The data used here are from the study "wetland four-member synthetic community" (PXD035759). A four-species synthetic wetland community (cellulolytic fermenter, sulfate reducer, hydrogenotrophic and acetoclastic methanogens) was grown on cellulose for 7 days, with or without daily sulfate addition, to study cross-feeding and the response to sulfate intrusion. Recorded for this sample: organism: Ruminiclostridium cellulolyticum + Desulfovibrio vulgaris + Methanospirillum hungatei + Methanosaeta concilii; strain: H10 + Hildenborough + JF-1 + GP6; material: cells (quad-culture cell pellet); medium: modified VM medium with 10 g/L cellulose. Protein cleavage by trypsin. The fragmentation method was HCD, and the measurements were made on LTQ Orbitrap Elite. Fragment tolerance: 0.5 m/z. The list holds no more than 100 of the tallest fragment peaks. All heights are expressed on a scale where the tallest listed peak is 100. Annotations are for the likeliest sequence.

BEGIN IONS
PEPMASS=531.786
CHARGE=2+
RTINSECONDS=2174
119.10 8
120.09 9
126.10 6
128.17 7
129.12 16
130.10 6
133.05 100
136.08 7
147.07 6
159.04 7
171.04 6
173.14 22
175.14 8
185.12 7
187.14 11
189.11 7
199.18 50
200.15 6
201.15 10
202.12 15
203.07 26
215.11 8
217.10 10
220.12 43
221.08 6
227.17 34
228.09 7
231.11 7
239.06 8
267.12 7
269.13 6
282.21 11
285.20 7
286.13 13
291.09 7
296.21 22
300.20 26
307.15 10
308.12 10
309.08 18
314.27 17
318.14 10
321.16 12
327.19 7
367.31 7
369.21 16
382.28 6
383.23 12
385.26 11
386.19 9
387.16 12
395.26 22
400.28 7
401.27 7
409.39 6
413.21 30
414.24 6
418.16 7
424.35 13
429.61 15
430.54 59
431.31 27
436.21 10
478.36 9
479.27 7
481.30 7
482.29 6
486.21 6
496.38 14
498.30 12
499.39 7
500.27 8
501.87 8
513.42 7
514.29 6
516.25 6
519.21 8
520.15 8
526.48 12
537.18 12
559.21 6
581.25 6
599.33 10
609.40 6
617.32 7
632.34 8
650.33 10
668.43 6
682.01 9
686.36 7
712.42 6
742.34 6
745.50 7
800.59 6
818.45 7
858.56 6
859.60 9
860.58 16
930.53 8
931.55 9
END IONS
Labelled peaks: y1 = 133.05, y2 = 220.12, y3 = 321.16, y4 = 436.21, y5 = 537.18, y6 = 650.33, b2 = 227.17, b3 = 314.27, b4 = 413.21, b5 = 526.48, b9 = 930.53, y2-H2O = 202.12, y2-NH3 = 203.07, y4-H2O = 418.16, y5-H2O = 519.21, y6-H2O = 632.34, y8-H2O = 818.45, b3-H2O = 296.21, b4-H2O = 395.26, b6-H2O = 609.40, a2 = 199.18, a3 = 286.13, a4 = 385.26, b4 isotope = 414.24
Plausible peptides:
* ILSVLTDTSN	0.99
PTMs: none
Formula: C45H79N11O18
Explained intensity: 40%
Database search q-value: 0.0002
Source protein: DUF4364 domain-containing protein (Ccel_1326, B8I182)
Protein positions: 170-179
Residues whose order the peaks leave open: none